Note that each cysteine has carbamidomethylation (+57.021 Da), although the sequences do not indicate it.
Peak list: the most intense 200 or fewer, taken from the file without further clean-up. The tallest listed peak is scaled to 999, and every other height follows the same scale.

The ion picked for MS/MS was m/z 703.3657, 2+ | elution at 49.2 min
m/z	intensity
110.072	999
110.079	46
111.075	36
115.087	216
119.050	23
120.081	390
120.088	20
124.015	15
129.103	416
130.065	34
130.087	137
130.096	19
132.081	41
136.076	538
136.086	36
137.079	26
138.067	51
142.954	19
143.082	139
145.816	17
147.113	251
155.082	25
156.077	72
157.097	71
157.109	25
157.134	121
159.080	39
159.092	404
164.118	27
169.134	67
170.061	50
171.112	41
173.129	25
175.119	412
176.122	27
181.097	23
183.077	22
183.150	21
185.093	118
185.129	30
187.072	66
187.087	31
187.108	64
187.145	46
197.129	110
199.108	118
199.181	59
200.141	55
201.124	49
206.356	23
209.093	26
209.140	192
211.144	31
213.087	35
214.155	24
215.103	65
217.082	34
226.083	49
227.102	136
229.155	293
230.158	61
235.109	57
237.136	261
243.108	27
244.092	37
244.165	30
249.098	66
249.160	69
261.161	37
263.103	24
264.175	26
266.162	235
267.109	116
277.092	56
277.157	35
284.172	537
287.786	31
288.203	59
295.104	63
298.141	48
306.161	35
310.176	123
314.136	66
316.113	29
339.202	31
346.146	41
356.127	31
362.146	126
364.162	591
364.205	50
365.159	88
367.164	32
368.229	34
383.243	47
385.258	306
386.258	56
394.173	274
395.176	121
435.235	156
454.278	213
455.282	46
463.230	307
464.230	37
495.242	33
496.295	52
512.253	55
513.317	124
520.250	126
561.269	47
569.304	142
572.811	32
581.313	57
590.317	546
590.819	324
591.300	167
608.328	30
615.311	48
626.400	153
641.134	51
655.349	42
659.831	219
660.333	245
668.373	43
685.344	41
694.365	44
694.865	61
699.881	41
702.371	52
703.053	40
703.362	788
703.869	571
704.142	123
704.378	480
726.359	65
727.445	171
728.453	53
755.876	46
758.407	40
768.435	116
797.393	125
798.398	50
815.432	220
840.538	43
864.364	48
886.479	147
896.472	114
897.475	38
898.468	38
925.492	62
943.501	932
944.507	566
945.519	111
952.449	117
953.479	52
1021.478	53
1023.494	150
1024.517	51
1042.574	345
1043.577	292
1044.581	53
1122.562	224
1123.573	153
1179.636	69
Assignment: PEHVGAFVDAVHK (0.99)
PTMs: none | Bond coverage: 11 of 12 | Observed mass: 1404.717 Da
Marked peaks: 110.072 imm. H; 111.075 imm. H 13C; 120.081 imm. F; 129.103 y1-H2O+; 130.087 y1-NH3+; 147.113 y1+; 157.097 internal VG; 171.112 internal AV; 187.072 internal DA; 187.108 internal VD-CO; 199.108 a2+; 209.093 b2-H2O+; 209.140 internal HV-CO; 215.103 internal VD; 227.102 b2+; 237.136 internal HV; 249.098 internal EH-H2O; 266.162 y2-H2O+; 267.109 internal EH; 284.172 y2+; 346.146 b3-H2O+; 364.162 b3+; 383.243 y3+; 435.235 y8-NH3++; 454.278 y4+; 455.282 y4+ 13C; 463.230 b4+; 464.230 b4+ 13C; 512.253 b10++; 520.250 b5+; 569.304 y5+; 581.313 y11-H2O++; 590.317 y11++; 590.819 y11++ 13C; 668.373 y6+; 694.365 p-H2O++; 694.865 p-H2O++ 13C; 703.362 p++; 703.869 p++ 13C; 815.432 y7+; 886.479 y8+; 925.492 y9-H2O+; 943.501 y9+; 944.507 y9+ 13C; 945.519 y9+ 13C2; 952.449 b9+; 1023.494 b10+; 1042.574 y10+; 1043.577 y10+ 13C; 1044.581 y10+ 13C2; 1122.562 b11+; 1123.573 b11+ 13C; 1179.636 y11+

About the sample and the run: Biological source: Homo sapiens. Dissociation method: HCD.